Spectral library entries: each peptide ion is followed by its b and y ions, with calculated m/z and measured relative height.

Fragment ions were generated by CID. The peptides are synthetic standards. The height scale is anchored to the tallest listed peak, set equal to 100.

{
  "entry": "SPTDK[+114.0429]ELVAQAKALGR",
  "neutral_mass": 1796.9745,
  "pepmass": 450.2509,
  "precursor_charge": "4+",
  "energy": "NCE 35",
  "ms2": [[185.09,7,"b2"],[232.14,1,"y2"],[272.68,2,"y5++"],[305.19,6,"y9+++"],[308.20,2,"y6++"],[322.16,5,"b5++"],[342.89,13,"y10+++"],[345.22,2,"y3"],[372.23,5,"y7++"],[385.90,1,"y11+++"],[386.68,16,"b6++"],[401.17,6,"b4"],[407.75,70,"y8++"],[416.26,6,"y4"],[457.28,100,"y9++"],[461.58,2,"b12+++"],[466.61,17,"y12+++"],[485.26,2,"b13+++"],[492.75,7,"b8++"],[504.95,5,"y13+++"],[513.82,46,"y10++"],[522.95,1,"b14+++"],[528.27,1,"b9++"],[538.64,31,"y14+++"],[541.96,1,"b15+++"],[544.36,4,"y5"],[570.99,7,"y15+++"],[578.35,8,"y11++"],[615.39,4,"y6"],[643.30,2,"b5"],[772.35,6,"b6"],[885.43,2,"b7"]]
}

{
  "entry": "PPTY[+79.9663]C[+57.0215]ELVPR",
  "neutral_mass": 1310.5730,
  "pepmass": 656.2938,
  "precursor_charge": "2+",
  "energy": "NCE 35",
  "ms2": [[272.17,55,"y2"],[296.16,1,"b3"],[371.24,18,"y3"],[484.32,19,"y4"],[539.19,6,"b4"],[559.24,3,"y8++"],[607.77,100,"y9++"],[613.37,8,"y5"],[699.22,3,"b5"],[773.40,8,"y6"],[828.26,15,"b6"],[941.35,17,"b7"],[1016.43,9,"y7"],[1040.42,61,"b8"],[1117.47,11,"y8"],[1137.47,2,"b9"],[1214.53,10,"y9"]]
}

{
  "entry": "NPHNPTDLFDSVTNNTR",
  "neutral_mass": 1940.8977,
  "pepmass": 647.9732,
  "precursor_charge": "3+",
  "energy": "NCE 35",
  "ms2": [[212.10,2,"b2"],[276.17,4,"y2"],[303.15,2,"y5++"],[331.16,2,"b6++"],[388.67,1,"b7++"],[390.21,5,"y3"],[396.20,3,"y7++"],[445.21,12,"b8++"],[453.72,3,"y8++"],[463.20,1,"b4"],[504.25,28,"y4"],[518.75,31,"b9++"],[527.25,4,"y9++"],[576.26,29,"b10++"],[583.79,2,"y10++"],[605.30,100,"y5"],[619.78,28,"b11++"],[661.31,11,"b6"],[669.31,57,"b12++"],[704.37,12,"y6"],[719.83,38,"b13++"],[776.33,9,"b7"],[791.40,15,"y7"],[833.88,12,"b15++"],[865.91,13,"y15++"],[884.40,7,"b16++"],[889.42,11,"b8"],[906.43,18,"y8"],[1036.48,6,"b9"],[1053.50,3,"y9"],[1151.51,3,"b10"]]
}

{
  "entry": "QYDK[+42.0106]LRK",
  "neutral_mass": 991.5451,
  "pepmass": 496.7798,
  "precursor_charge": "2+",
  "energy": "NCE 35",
  "ms2": [[147.11,8,"y1"],[292.13,10,"b2"],[293.71,52,"y4++"],[303.21,26,"y2"],[345.68,3,"b5++"],[351.22,12,"y5++"],[407.16,27,"b3"],[416.30,21,"y3"],[423.73,100,"b6++"],[432.75,74,"y6++"],[577.26,8,"b4"],[586.40,47,"y4"],[690.35,16,"b5"],[701.43,54,"y5"],[846.45,27,"b6"],[864.49,32,"y6"]]
}

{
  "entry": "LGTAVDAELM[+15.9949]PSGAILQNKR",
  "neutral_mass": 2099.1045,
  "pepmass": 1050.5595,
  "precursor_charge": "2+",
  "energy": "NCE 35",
  "ms2": [[343.20,1,"b4"],[417.26,2,"y3"],[442.27,1,"b5"],[542.32,2,"y10++"],[545.32,4,"y4"],[557.29,5,"b6"],[628.33,1,"b7"],[658.40,9,"y5"],[672.38,1,"y12++"],[757.37,5,"b8"],[771.48,7,"y6"],[772.42,13,"y14++"],[829.93,7,"y15++"],[842.52,6,"y7"],[870.46,4,"b9"],[879.46,4,"y16++"],[899.54,6,"y8"],[914.98,4,"y17++"],[963.50,3,"b19++"],[965.51,4,"y18++"],[986.57,11,"y9"],[994.02,3,"y19++"],[1017.49,24,"b10"],[1083.63,100,"y10"],[1114.54,1,"b11"],[1230.66,21,"y11"],[1343.75,24,"y12"],[1442.72,2,"b15"],[1472.79,9,"y13"],[1543.83,15,"y14"],[1658.85,4,"y15"],[1683.86,2,"b17"],[1757.92,2,"y16"],[1926.00,3,"b19"]]
}

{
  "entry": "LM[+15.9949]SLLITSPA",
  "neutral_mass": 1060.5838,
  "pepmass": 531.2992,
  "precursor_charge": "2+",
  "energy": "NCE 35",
  "ms2": [[187.11,51,"y2"],[261.13,2,"b2"],[274.14,23,"y3"],[348.16,2,"b3"],[375.19,56,"y4"],[461.24,7,"b4"],[488.27,65,"y5"],[574.33,42,"b5"],[601.36,5,"y6"],[687.41,100,"b6"],[714.44,1,"y7"],[788.46,36,"b7"],[801.47,2,"y8"],[875.49,75,"b8"]]
}

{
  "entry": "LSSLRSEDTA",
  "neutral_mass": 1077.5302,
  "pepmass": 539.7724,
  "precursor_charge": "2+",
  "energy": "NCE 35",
  "ms2": [[191.10,13,"y2"],[201.12,22,"b2"],[288.16,7,"b3"],[306.13,9,"y3"],[339.66,4,"y6++"],[387.21,5,"b7++"],[396.20,4,"y7++"],[401.24,5,"b4"],[435.17,7,"y4"],[439.71,33,"y8++"],[444.72,13,"b8++"],[483.23,18,"y9++"],[495.25,100,"b9++"],[522.20,76,"y5"],[557.34,24,"b5"],[644.37,15,"b6"],[678.31,18,"y6"],[773.42,33,"b7"],[791.39,9,"y7"],[878.42,69,"y8"],[888.44,45,"b8"],[965.45,15,"y9"],[989.49,4,"b9"]]
}

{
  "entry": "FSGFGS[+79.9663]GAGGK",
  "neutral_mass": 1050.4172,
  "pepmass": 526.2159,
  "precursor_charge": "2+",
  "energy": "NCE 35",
  "ms2": [[195.11,7,"y5++"],[204.13,1,"y2"],[235.11,46,"b2"],[261.16,14,"y3"],[278.61,7,"y6++"],[292.13,10,"b3"],[307.12,2,"y7++"],[332.19,2,"y4"],[380.65,3,"y8++"],[389.21,14,"y5"],[409.17,26,"y9++"],[439.20,23,"b4"],[452.68,60,"y10++"],[496.22,11,"b5"],[556.21,6,"y6"],[613.23,40,"y7"],[663.22,50,"b6"],[720.24,18,"b7"],[760.30,17,"y8"],[791.28,10,"b8"],[817.32,100,"y9"],[904.36,34,"y10"],[905.32,18,"b10"]]
}